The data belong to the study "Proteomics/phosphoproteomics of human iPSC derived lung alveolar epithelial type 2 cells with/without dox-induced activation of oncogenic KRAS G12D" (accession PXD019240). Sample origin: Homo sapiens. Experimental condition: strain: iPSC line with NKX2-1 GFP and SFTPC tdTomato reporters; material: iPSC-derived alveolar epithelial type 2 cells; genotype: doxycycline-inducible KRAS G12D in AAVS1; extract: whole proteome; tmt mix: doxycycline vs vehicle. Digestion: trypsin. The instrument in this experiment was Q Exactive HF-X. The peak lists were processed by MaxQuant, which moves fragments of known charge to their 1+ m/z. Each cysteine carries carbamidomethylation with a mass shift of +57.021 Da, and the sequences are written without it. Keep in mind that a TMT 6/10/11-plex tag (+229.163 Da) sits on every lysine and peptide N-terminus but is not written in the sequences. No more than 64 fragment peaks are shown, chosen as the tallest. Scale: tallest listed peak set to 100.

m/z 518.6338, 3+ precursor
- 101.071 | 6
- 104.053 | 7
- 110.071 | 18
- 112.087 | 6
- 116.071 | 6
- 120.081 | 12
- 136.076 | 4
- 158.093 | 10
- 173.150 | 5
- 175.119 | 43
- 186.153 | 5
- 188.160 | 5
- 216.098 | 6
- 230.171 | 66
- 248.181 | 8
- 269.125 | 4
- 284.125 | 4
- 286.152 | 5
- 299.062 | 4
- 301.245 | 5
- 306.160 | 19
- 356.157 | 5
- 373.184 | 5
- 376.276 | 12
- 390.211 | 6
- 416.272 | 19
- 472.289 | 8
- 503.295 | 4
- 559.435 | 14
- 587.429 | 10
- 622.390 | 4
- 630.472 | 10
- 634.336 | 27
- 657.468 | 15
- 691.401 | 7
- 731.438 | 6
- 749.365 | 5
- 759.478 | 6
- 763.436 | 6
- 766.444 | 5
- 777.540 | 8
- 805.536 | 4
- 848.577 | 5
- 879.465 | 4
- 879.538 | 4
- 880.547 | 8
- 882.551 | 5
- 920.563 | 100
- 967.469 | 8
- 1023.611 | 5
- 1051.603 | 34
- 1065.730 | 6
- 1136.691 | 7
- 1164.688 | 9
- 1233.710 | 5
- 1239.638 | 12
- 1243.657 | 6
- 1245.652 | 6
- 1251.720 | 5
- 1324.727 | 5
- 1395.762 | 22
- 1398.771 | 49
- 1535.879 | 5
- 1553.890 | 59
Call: KAFDMISQR
ID confidence: 0.99
Modifications: only the fixed ones
Molecular formula: C63[13C]8H118N16[15N]2O18S
Calculated monoisotopic mass: 1552.8801 Da
Precursor error: -0.4 ppm
Share of listed intensity explained: 61%
Cleavages seen: 7 of 8
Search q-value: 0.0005
From protein: PDZ domain-containing protein GIPC1 (GIPC1, O14908)
Organism: Homo sapiens
Stretches of unproven order: A2-F3
Fragment ions:
- 101.071 | 6 immonium Q
- 104.053 | 7 immonium M
- 110.071 | 18 ?
- 112.087 | 6 immonium R-17
- 116.071 | 6 ?
- 120.081 | 12 immonium F
- 136.076 | 4 ?
- 158.093 | 10 y1-17
- 173.150 | 5 ?
- 175.119 | 43 y1
- 186.153 | 5 ?
- 188.160 | 5 ?
- 216.098 | 6 internal SQ
- 230.171 | 66 whole tag
- 248.181 | 8 ?
- 269.125 | 4 ?
- 284.125 | 4 ?
- 286.152 | 5 y2-17
- 299.062 | 4 ?
- 301.245 | 5 ?
- 306.160 | 19 ?
- 356.157 | 5 ?
- 373.184 | 5 y3-17
- 376.276 | 12 ?
- 390.211 | 6 y3
- 416.272 | 19 ?
- 472.289 | 8 ?
- 503.295 | 4 y4
- 559.435 | 14 a1
- 587.429 | 10 b1
- 622.390 | 4 ?
- 630.472 | 10 a2
- 634.336 | 27 y5
- 657.468 | 15 ?
- 691.401 | 7 ?
- 731.438 | 6 ?
- 749.365 | 5 y6
- 759.478 | 6 ?
- 763.436 | 6 ?
- 766.444 | 5 ?
- 777.540 | 8 a3
- 805.536 | 4 b3
- 848.577 | 5 ?
- 879.465 | 4 ?
- 879.538 | 4 ?
- 880.547 | 8 ?
- 882.551 | 5 ?
- 920.563 | 100 b4
- 967.469 | 8 y8
- 1023.611 | 5 a5
- 1051.603 | 34 b5
- 1065.730 | 6 ?
- 1136.691 | 7 a6
- 1164.688 | 9 b6
- 1233.710 | 5 b7-18
- 1239.638 | 12 ?
- 1243.657 | 6 ?
- 1245.652 | 6 ?
- 1251.720 | 5 b7
- 1324.727 | 5 ?
- 1395.762 | 22 ?
- 1398.771 | 49 ?
- 1535.879 | 5 ?
- 1553.890 | 59 precursor